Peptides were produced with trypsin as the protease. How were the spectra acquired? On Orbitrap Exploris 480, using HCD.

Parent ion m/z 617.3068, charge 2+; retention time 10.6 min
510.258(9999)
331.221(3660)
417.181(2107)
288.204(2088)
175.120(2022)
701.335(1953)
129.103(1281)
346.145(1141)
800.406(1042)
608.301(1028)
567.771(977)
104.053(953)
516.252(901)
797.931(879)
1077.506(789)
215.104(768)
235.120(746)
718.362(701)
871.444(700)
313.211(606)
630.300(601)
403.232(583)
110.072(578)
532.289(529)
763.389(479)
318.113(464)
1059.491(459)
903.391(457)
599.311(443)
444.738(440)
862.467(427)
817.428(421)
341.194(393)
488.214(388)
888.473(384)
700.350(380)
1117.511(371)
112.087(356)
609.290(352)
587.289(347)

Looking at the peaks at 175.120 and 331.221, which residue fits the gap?
With a residue mass of 156.101, arginine (R) matches the gap of 156.101.

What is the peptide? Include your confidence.
  VDMAVANSDRR (prob. 0.99)

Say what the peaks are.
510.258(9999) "y9²⁺"
331.221(3660) "y2"
417.181(2107) "b4"
288.204(2088) "unassigned"
175.120(2022) "y1"
701.335(1953) "b7"
129.103(1281) "unassigned"
346.145(1141) "b3"
800.406(1042) "y7-NH3"
608.301(1028) "precursor-H2O²⁺"
567.771(977) "y10²⁺"
104.053(953) "imm. M"
516.252(901) "b5"
797.931(879) "unassigned"
1077.506(789) "unassigned"
215.104(768) "b2"
235.120(746) "unassigned"
718.362(701) "y6"
871.444(700) "y8-NH3"
313.211(606) "y2-H2O"
630.300(601) "y5-NH3"
403.232(583) "unassigned"
110.072(578) "unassigned"
532.289(529) "unassigned"
763.389(479) "unassigned"
318.113(464) "internal DMA"
1059.491(459) "b10"
903.391(457) "b9"
599.311(443) "unassigned"
444.738(440) "y8²⁺"
862.467(427) "unassigned"
817.428(421) "y7"
341.194(393) "unassigned"
488.214(388) "unassigned"
888.473(384) "y8"
700.350(380) "y6-H2O"
1117.511(371) "y10-NH3"
112.087(356) "imm. R-NH3"
609.290(352) "unassigned"
587.289(347) "b6"

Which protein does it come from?
Small ribosomal subunit protein uS19 (rpsS, Q72CH6, Nitratidesulfovibrio vulgaris), residues 19 to 29.

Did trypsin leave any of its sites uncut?
Missed cleavage count: 1; located after R10.

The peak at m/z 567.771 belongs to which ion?
Assignment for m/z 567.771: y10²⁺, i.e. the last 10 residues (DMAVANSDRR), charge 2+.

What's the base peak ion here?
m/z 510.258 represents y9²⁺, namely the last 9 residues (MAVANSDRR), charge 2+.